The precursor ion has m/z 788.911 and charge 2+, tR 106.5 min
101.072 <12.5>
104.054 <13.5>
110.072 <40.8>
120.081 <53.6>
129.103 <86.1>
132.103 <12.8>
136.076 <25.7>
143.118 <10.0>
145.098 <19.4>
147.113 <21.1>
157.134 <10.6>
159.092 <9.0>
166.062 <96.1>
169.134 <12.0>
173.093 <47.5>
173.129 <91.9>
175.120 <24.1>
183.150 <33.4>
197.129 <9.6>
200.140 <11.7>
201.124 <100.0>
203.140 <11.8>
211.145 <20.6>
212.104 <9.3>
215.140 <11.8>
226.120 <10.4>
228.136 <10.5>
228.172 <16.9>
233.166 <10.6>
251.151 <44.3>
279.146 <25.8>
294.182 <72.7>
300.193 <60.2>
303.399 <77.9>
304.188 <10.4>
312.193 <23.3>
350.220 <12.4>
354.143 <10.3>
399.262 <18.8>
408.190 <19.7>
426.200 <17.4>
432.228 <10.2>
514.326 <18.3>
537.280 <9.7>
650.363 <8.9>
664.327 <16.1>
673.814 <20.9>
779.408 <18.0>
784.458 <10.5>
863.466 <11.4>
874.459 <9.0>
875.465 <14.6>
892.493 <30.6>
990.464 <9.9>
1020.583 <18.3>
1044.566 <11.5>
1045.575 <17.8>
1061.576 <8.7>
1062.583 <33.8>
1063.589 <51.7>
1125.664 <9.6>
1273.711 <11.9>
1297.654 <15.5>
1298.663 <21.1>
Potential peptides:
1) (pyro)-QVAGSMKLELAQYR 0.90
Formula: C69H113N19O21S
Calculated monoisotopic mass: 1575.8079 Da
Explained intensity: 13%
Backbone bonds with an ion: 7 of 13
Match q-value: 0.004
Taxon: Drosophila melanogaster
Order not shown by the fragments: Q1-S5, A11-Y13
Ions assigned:
101.072 <12.5> Q immonium
104.054 <13.5> M immonium
110.072 <40.8> ?
120.081 <53.6> ?
129.103 <86.1> ?
132.103 <12.8> ?
136.076 <25.7> Y immonium
143.118 <10.0> ?
145.098 <19.4> ?
147.113 <21.1> ?
157.134 <10.6> ?
159.092 <9.0> ?
166.062 <96.1> ?
169.134 <12.0> ?
173.093 <47.5> ?
173.129 <91.9> ?
175.120 <24.1> y1
183.150 <33.4> ?
197.129 <9.6> ?
200.140 <11.7> ?
201.124 <100.0> ?
203.140 <11.8> ?
211.145 <20.6> ?
212.104 <9.3> ?
215.140 <11.8> ?
226.120 <10.4> ?
228.136 <10.5> ?
228.172 <16.9> ?
233.166 <10.6> ?
251.151 <44.3> ?
279.146 <25.8> ?
294.182 <72.7> ?
300.193 <60.2> ?
303.399 <77.9> ?
304.188 <10.4> ?
312.193 <23.3> ?
350.220 <12.4> ?
354.143 <10.3> ?
399.262 <18.8> ?
408.190 <19.7> b5-H2O
426.200 <17.4> b5
432.228 <10.2> ?
514.326 <18.3> ?
537.280 <9.7> y4
650.363 <8.9> y5
664.327 <16.1> ?
673.814 <20.9> ?
779.408 <18.0> y6
784.458 <10.5> ?
863.466 <11.4> ?
874.459 <9.0> ?
875.465 <14.6> y7-NH3
892.493 <30.6> y7
990.464 <9.9> ?
1020.583 <18.3> y8
1044.566 <11.5> ?
1045.575 <17.8> ?
1061.576 <8.7> ?
1062.583 <33.8> ?
1063.589 <51.7> ?
1125.664 <9.6> ?
1273.711 <11.9> ?
1297.654 <15.5> ?
1298.663 <21.1> ?

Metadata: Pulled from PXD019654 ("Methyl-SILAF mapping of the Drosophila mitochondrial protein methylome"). The sample originates from Drosophila melanogaster. Proteolysis was carried out with trypsin. Spectra were acquired by HCD fragmentation.